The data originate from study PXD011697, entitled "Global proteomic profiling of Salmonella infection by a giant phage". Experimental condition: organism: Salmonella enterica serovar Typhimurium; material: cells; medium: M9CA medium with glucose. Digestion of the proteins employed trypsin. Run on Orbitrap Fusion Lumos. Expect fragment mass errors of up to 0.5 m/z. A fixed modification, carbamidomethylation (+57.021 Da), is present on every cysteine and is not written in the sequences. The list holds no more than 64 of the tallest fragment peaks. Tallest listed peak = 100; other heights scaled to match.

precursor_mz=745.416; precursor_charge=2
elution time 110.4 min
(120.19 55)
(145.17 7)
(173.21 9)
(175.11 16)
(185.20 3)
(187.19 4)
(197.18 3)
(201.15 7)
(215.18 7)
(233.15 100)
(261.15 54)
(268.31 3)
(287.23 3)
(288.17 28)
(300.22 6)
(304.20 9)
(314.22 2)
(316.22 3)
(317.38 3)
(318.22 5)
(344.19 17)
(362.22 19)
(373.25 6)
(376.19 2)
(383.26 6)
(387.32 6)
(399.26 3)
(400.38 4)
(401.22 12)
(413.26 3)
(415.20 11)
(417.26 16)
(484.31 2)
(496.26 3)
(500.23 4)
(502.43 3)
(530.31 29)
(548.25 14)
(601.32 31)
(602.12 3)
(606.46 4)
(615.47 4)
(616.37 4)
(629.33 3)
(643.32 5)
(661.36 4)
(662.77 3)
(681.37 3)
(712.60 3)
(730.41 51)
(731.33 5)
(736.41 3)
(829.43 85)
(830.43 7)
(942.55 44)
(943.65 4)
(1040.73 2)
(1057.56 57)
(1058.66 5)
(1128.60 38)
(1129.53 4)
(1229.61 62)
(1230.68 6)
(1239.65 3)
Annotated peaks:
* 175.11 = y1+
* 233.15 = a2+
* 261.15 = b2+
* 304.20 = y2+
* 344.19 = b3-H2O+
* 362.22 = b3+
* 399.26 = y3-H2O+
* 415.20 = b4-H2O+
* 417.26 = y3+
* 530.31 = y4+
* 548.25 = b5+
* 601.32 = y5+
* 615.47 = y11++
* 643.32 = b6-H2O+
* 661.36 = b6+
* 730.41 = y6+
* 731.33 = y6+ isotope
* 736.41 = precursor-H2O++
* 829.43 = y7+
* 830.43 = y7+ isotope
* 942.55 = y8+
* 943.65 = y8+ isotope
* 1057.56 = y9+
* 1058.66 = y9+ isotope
* 1128.60 = y10+
* 1129.53 = y10+ isotope
* 1229.61 = y11+
* 1230.68 = y11+ isotope
Candidate: FLTADIVEAILER (99%)
Chemical formula: C68H112N16O21; Monoisotopic mass: 1488.8188 Da; Bonds covered: 11 of 12; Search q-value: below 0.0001; Precursor neutral mass: 1488.817 Da